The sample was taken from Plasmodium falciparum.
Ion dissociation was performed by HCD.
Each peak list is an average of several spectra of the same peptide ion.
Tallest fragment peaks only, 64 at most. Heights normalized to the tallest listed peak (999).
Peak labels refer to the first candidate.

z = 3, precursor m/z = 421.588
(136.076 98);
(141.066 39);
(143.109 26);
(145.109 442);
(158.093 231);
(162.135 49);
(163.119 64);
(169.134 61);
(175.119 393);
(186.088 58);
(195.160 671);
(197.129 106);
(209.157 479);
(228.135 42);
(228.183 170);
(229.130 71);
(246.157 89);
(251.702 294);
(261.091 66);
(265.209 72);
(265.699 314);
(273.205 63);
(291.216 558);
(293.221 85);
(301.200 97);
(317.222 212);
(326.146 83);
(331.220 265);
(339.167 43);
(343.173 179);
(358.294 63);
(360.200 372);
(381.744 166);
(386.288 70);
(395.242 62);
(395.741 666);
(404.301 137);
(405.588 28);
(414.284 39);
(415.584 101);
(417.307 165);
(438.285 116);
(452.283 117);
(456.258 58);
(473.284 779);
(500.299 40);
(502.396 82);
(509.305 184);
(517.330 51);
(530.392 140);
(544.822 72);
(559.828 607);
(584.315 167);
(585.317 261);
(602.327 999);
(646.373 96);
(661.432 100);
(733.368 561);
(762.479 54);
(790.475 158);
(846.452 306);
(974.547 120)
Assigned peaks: y1 at 175.119 | y2 at 246.157 | y3 at 360.200 | y4 at 473.284 | y5 at 602.327 | y6 at 733.368 | y7 at 846.452 | b1 at 417.307 | b1++ at 209.157 | b2 at 530.392 | b2++ at 265.699 | b3 at 661.432 | b3++ at 331.220 | b4 at 790.475 | b4++ at 395.741 | b5++ at 452.283 | b6++ at 509.305 | b7++ at 544.822 | y1-NH3 at 158.093 | y2-NH3 at 229.130 | y3-NH3 at 343.173 | y4-NH3 at 456.258 | y5-H2O at 584.315 | b6-H2O++ at 500.299 | a2 at 502.396 | a4 at 762.479 | p-H2O+++ at 415.584 | int(NA) at 186.088 | int(IN) at 228.135 | int(ME) at 261.091 | intact tag at 145.109
Candidate sequences:
1) [iTRAQ4plex]-K[iTRAQ4plex]IMEINAR - 99%
Modified residues: an iTRAQ 4-plex tag on the N-terminus and an iTRAQ 4-plex tag on K1
Theoretical neutral mass: 1261.7420 Da
Share of listed intensity explained: 63%
Backbone bonds with an ion: 7 of 7
Residues whose order the peaks leave open: none